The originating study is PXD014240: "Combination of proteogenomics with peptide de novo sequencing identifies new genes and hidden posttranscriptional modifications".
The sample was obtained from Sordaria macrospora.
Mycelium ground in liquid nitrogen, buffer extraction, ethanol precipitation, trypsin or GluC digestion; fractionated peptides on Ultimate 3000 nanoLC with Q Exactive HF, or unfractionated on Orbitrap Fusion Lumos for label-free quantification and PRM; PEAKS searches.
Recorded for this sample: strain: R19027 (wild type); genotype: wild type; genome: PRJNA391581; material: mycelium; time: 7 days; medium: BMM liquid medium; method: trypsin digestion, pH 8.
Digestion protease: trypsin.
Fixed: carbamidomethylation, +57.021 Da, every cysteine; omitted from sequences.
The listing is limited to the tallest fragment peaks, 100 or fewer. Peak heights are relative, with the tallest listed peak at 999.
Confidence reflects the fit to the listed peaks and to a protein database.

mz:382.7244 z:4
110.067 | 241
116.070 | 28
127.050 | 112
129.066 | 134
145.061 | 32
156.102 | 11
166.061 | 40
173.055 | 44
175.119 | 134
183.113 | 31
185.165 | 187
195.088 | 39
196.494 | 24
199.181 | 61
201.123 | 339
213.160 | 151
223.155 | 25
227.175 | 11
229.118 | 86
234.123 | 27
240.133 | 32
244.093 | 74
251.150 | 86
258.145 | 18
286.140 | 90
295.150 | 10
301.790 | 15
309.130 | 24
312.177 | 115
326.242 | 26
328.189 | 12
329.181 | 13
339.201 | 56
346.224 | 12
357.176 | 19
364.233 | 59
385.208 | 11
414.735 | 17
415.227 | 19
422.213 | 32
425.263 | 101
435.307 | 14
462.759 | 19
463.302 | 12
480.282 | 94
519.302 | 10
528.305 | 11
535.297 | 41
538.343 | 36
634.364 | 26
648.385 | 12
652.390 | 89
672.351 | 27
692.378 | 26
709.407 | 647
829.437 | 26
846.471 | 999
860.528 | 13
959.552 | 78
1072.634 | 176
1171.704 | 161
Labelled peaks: y(7)+ (846.47); y(6)+ (709.41); internal DL-CO (201.12); internal LV-CO (185.17); y(9)+ (1072.63); y(10)+ (1171.70); internal LV (213.16); b(2)+ (129.07); y(1)+ (175.12); y(2)+ (312.18); y(3)+ (425.26); y(8)++ (480.28); internal GDL (286.14); y(5)+ (652.39); internal IH (251.15); internal DL (229.12); y(8)+ (959.55); b(3)+ (244.09); internal LI-CO (199.18); internal LIH (364.23); internal GD (173.06); internal HG (195.09); y(4)+ (538.34); internal GD-CO (145.06); internal IHGN (422.21); y(6)-NH3+ (692.38); y(7)-NH3+ (829.44); internal LVL (326.24); internal IH-CO (223.16); internal HGN (309.13); b(4)+ (357.18); y(7)-NH3++ (415.23); a(4)+ (329.18); internal DLV (328.19); internal VLIH (463.30); internal LI (227.18); internal GDLV (385.21); y(9)-NH3++ (528.31); y(2)-NH3+ (295.15)
Putative peptide: AGDLVLIHGNILHR, very high, 99%
Modifications: none
Precursor mass error: +0.2 ppm
Bonds covered: 12 of 13
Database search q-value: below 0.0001
From protein: Phytanoyl-CoA dioxygenase (SMACR_04372, A0A8S8ZDE0)
Residues: 272-285
Protein's organism: Sordaria macrospora